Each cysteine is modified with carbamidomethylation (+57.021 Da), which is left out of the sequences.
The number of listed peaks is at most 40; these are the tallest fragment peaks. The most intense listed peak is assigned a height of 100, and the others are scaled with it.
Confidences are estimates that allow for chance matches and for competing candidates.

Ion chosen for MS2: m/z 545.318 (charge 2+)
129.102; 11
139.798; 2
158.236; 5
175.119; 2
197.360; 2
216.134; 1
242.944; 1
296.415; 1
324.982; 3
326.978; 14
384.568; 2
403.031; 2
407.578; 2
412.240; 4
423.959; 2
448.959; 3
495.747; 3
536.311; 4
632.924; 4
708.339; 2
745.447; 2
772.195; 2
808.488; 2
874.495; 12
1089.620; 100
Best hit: SKEELSKIR - 0.90
PTMs: none
Calculated monoisotopic mass: 1088.6190 Da
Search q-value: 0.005
Observed mass: 1088.621 Da
Ion assignments: 175.119 is y1+; 216.134 is b2+; 536.311 is prec-H2O++; 745.447 is y6+; 874.495 is y7+; 1089.620 is prec+

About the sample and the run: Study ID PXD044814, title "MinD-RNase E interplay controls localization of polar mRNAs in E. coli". Species sampled: Escherichia coli. Minicells purified and lysed; anti-GFP pull-down of MS2-GFP-bound mRNA-protein complexes; on-bead trypsin digestion, C18 stage tips; nano-UPLC (Easy-nLC1000) 240-min gradient on Q Exactive Plus, HCD; MaxQuant/Perseus analysis. Sample details: strain: chi1488 (minicell-producing); material: minicells (cell poles); extract: anti-GFP pull-down of MS2-GFP-bound RNA, on-bead tryptic digest. The peptides come from proteins digested with trypsin. Data were collected on Q Exactive Plus. Multiply charged fragments may be listed at their singly charged m/z, since the data were charge-deconvoluted.